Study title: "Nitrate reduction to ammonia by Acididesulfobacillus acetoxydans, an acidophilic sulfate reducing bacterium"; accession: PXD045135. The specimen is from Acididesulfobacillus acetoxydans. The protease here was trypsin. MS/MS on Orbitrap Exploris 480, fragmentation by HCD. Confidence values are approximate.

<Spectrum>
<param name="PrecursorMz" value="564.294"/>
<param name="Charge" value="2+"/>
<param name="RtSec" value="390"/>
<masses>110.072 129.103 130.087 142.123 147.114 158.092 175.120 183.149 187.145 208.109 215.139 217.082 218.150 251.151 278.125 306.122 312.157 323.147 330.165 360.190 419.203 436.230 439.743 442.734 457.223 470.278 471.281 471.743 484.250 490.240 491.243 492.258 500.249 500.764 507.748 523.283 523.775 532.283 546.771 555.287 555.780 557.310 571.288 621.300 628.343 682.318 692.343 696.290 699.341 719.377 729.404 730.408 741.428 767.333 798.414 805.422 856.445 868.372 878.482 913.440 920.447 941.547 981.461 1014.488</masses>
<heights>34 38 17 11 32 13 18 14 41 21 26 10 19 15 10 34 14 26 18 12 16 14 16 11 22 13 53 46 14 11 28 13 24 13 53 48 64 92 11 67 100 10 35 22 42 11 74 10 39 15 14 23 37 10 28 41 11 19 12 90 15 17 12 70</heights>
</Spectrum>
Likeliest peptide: QGHLAEVM(+15.99)AR - probable, 90%
PTMs: oxidation on M8 | Formula: C46H78N16O15S | Calculated monoisotopic mass: 1126.5553 Da | Share of listed intensity explained: 34% | Bond coverage: 7 of 9 | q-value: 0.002 | Source protein: FAD-dependent pyridine nucleotide-disulfide oxidoreductase (DEACI_1029, A0A8S0XAV8) | Residues: 301-310 | Organism: Acididesulfobacillus acetoxydans | Precursor neutral mass: 1126.573 Da | Stretches of unproven order: V7-A9
Peak identities: parent-CH4SO++ 532.28; y6+ 692.34; y8++ 471.74; y6-CH4SO+ 628.34; y7+ 805.42; y7-CH4SO+ 741.43; immonium H 110.07; b3-NH3+ 306.12; y9-H2O++ 491.24; b3+ 323.15; y9++ 500.25; y5+ 621.30; y1+ 175.12; y8-CH4SO++ 439.74; b4-NH3+ 419.20; b4+ 436.23; a2+ 158.09; y4+ 492.26; y8-CH4SO+ 878.48; b5-NH3+ 490.24